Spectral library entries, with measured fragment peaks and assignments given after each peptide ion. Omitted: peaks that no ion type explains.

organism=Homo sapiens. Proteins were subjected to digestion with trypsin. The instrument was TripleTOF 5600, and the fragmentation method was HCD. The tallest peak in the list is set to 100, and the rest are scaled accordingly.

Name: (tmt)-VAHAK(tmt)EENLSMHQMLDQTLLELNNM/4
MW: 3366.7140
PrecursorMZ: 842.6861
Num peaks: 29
110.071 100 imm(H)
150.058 9 y1
230.170 91 tag ion
301.245 12 a1
329.239 28 b1
361.120 9 y3-NH3
400.277 20 b2
446.591 15 b8+++
483.323 11 b5++
513.297 11 b10+++
513.633 12 b10+++ iso1
537.335 19 b3
602.666 14 b12+++
603.001 30 b12+++ iso1
612.365 13 b7++
645.351 37 b13+++
645.686 57 b13+++ iso1
669.385 29 b8++
669.888 35 b8++ iso1
725.930 20 b9++
726.428 32 b9++ iso1
760.433 45 b10-H2O++
760.938 49 b10-NH3++
769.444 61 b10++
769.945 63 b10++ iso1
825.954 21 b11-H2O++
826.460 35 b11-NH3++
834.963 40 b11++
835.463 54 b11++ iso1
Match confidence: 0.99

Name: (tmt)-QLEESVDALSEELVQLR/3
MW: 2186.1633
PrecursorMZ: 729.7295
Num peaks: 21
158.093 10 y1-NH3
175.119 33 y1
230.171 100 tag ion
288.203 14 y2
302.135 6 internal-SVD
346.126 14 internal-EES
358.230 21 b1
416.263 10 y3
471.316 23 b2
515.332 18 y4
600.361 33 b3
628.414 16 y5
757.460 17 y6
798.425 27 b5-H2O
816.437 41 b5
886.509 11 y7
915.505 7 b6
973.536 33 y8
1030.535 38 b7
1086.621 7 y9
1101.567 21 b8
Match confidence: 0.99